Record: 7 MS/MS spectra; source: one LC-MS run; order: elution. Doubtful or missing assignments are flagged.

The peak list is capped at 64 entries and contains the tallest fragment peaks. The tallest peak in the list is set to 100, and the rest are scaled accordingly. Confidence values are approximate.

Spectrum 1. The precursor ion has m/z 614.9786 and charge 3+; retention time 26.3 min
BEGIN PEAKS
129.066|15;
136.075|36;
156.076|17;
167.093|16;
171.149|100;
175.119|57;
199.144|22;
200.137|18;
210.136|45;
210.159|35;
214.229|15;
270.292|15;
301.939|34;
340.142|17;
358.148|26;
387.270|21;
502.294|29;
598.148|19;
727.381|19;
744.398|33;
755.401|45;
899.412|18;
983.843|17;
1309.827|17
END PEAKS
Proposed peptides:
#1 VVYGHLDDAQNQDIVR at M+1 [0.90]
Monoisotopic mass: 1840.9068 Da
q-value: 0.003
Protein's organism: Rhizopus oryzae
Neutral mass: 1841.914 Da (M+1 peak)
Fragment annotation: 136.08 (imm Y), 171.15 (a2+), 175.12 (y1+), 199.14 (b2+), 358.15 (int. YGH), 387.27 (y3+), 502.29 (y4+), 744.40 (y6+)

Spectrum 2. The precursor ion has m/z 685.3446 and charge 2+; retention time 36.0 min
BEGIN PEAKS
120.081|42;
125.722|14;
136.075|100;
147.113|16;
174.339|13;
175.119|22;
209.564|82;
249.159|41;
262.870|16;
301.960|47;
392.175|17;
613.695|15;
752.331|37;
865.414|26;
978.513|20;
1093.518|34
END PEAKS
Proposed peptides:
#1 YLDLIM(diox)NSNVR [0.85]
#2 something else [0.15]
Monoisotopic mass: 1368.6708 Da
Precursor error: +2.8 ppm
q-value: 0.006
Neutral mass: 1368.675 Da
Fragment annotation: 136.08 (imm Y), 175.12 (y1+), 249.16 (a2+), 392.18 (b3+), 752.33 (y6+), 865.41 (y7+), 978.51 (y8+), 1093.52 (y9+)

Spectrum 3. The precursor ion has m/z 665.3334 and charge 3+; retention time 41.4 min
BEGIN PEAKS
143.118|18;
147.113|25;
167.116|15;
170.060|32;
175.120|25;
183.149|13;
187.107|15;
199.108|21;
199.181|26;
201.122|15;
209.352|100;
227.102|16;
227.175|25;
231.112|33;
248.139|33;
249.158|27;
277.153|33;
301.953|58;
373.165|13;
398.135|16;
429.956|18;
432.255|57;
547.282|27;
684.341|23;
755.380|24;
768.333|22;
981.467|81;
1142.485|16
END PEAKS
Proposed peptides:
#1 QFSM(ox)YILLPEAHDGLSR at M+1 [0.90]
Monoisotopic mass: 1991.9775 Da
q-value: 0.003
Neutral mass: 1992.978 Da (M+1 peak)
Fragment annotation: 175.12 (y1+), 248.14 (a2+), 398.14 (int. SM(ox)Y), 432.26 (y4+), 547.28 (y5+), 684.34 (y6+), 755.38 (y7+), 768.33 (b6-H2O+), 981.47 (y9+)

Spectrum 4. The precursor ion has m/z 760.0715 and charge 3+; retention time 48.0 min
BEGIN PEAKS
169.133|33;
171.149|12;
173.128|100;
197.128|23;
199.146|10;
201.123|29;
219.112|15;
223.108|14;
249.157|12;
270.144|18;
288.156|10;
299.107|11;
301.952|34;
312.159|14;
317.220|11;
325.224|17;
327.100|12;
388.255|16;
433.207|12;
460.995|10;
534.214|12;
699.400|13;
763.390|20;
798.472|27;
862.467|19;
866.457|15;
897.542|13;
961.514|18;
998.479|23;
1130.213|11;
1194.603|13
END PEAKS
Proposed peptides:
#1 SISYPVKPDDTLVVDIM(ox)AAVK at M+1 [0.90]
Monoisotopic mass: 2276.1974 Da
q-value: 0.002
Neutral mass: 2277.193 Da (M+1 peak)
Fragment annotation: 173.13 (a2+), 201.12 (b2+), 270.14 (b3-H2O+), 288.16 (b3+), 317.22 (y3+), 325.22 (int. PVK), 388.26 (y4+), 433.21 (b4-H2O+), 699.40 (y7-CH4SO+), 763.39 (y7+), 798.47 (y8-CH4SO+), 862.47 (y8+), 897.54 (y9-CH4SO+)

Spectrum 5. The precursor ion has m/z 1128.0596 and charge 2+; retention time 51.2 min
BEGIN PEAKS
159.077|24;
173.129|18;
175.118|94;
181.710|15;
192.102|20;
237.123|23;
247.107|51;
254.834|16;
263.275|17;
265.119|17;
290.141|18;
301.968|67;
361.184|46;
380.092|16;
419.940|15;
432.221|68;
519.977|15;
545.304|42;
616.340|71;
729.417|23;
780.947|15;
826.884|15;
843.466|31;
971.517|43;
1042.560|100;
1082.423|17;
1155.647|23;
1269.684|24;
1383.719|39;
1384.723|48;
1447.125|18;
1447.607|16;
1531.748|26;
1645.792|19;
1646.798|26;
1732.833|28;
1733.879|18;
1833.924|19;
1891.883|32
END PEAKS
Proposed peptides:
#1 YTVGTSDFNNLAQNIALAADR at M+1 [0.95]
Monoisotopic mass: 2253.1026 Da
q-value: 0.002
Neutral mass: 2254.105 Da (M+1 peak)
Fragment annotation: 159.08 (int. GT), 175.12 (y1+), 237.12 (a2+), 247.11 (b2-H2O+), 265.12 (b2+), 290.14 (y2+), 361.18 (y3+), 432.22 (y4+), 545.30 (y5+), 616.34 (y6+), 729.42 (y7+), 843.47 (y8+), 971.52 (y9+), 1042.56 (y10+), 1082.42 (b10-NH3+), 1155.65 (y11+), 1269.68 (y12+), 1383.72 (y13+), 1384.72 (y13+ isotope), 1732.83 (y16+), 1833.92 (y17+)

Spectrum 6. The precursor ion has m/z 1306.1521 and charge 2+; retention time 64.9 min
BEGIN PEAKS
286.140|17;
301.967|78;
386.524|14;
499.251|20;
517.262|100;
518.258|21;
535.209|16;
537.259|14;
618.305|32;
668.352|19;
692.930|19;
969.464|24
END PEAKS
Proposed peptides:
#1 GLDVSTLLAANLGSVDDGFFTPGSEK at M+1 [0.60]
#2 something else [0.40]
Neutral mass: 2610.290 Da (M+1 peak)
Fragment annotation: 286.14 (b3+), 499.25 (y5-H2O+), 517.26 (y5+), 618.31 (y6+), 668.35 (b7-H2O+), 969.46 (y9+)

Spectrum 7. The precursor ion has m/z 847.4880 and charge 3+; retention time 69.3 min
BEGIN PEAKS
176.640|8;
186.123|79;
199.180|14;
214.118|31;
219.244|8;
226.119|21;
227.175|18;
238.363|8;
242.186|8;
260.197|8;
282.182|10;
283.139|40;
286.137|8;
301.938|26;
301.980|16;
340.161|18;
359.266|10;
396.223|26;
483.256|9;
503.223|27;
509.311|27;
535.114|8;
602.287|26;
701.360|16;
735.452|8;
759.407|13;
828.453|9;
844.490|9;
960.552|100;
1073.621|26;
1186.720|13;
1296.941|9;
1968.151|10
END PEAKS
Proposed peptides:
#1 NVFN(deam)GLLSPGQLLIIPQNYVVLK [0.90]
Monoisotopic mass: 2539.4414 Da
Precursor error: +0.3 ppm
Neutral mass: 2539.442 Da
Fragment annotation: 186.12 (a2+), 199.18 (int. LL-CO), 214.12 (b2+), 226.12 (int. PQ), 227.18 (int. LL), 242.19 (y2-H2O+), 260.20 (y2+), 283.14 (int. PGQ), 340.16 (int. PQN), 359.27 (y3+), 396.22 (int. PGQL), 503.22 (int. PQNY), 509.31 (int. PGQLL), 701.36 (int. PQNYVV), 759.41 (b7+), 960.55 (y8+), 1186.72 (y10+)

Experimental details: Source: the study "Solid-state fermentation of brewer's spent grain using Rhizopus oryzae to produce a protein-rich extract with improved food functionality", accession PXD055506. Species in the dataset: Hordeum vulgare and Rhizopus arrhizus. Sample conditions: treatment: solid-state fermentation with Rhizopus oryzae. The digestion used trypsin. Acquisition: HCD on Q Exactive HF.